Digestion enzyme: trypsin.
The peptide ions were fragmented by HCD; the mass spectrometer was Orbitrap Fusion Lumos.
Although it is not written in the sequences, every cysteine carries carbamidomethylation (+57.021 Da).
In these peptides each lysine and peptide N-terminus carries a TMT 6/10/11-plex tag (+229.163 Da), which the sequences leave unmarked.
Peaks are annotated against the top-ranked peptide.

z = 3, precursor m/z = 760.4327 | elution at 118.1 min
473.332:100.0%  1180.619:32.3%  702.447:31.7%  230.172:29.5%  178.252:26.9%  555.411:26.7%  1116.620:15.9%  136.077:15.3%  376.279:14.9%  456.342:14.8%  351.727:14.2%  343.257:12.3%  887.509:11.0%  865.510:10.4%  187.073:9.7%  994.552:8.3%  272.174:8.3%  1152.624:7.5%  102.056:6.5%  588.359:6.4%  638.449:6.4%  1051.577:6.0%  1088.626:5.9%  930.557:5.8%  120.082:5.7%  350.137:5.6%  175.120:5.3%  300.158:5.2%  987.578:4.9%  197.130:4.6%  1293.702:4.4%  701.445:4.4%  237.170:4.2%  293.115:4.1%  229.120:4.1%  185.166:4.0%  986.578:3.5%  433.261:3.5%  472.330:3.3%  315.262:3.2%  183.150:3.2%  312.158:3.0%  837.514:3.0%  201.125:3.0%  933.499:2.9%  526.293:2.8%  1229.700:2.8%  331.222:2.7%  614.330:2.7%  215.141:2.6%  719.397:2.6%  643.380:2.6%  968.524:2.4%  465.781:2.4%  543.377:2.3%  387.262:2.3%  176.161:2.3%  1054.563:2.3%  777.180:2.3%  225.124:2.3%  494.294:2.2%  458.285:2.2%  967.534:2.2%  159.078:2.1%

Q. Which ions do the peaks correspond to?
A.
- 376.279: y1
- 473.332: y2
- 237.170: y2^2+
- 588.359: y3
- 701.445: y4
- 887.509: y6
- 986.578: y7
- 343.257: b1
- 456.342: b2
- 555.411: b3
- 702.447: b4
- 865.510: b5
- 994.552: b6
- 1051.577: b7
- 1180.619: b8
- 1293.702: b9
- 638.449: b4-CH4SO
- 930.557: b6-CH4SO
- 987.578: b7-CH4SO
- 1116.620: b8-CH4SO
- 1229.700: b9-CH4SO
- 315.262: a1
- 837.514: a5
- 1152.624: a8
- 159.078: int. EG-CO
- 187.073: int. EG
- 201.125: int. LD-CO
- 229.120: int. LD
- 293.115: int. YE
- 300.158: int. GEI
- 350.137: int. YEG
- 102.056: imm. E
- 136.077: imm. Y
- 230.172: tag ion

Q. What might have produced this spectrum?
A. ILVM[Oxidation]YEGEIVGELDPK
P(correct): 99%

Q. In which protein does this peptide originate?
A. ABC transporter related (Dhaf_2258, B8FSS8), residues 474 to 489.

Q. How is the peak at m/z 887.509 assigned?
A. That peak, m/z 887.509, is y6: the last 6 residues (GELDPK), charge 1+.

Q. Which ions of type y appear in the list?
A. y1, y2, y3, y4, y6 and y7.

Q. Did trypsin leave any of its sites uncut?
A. Missed cleavages: none.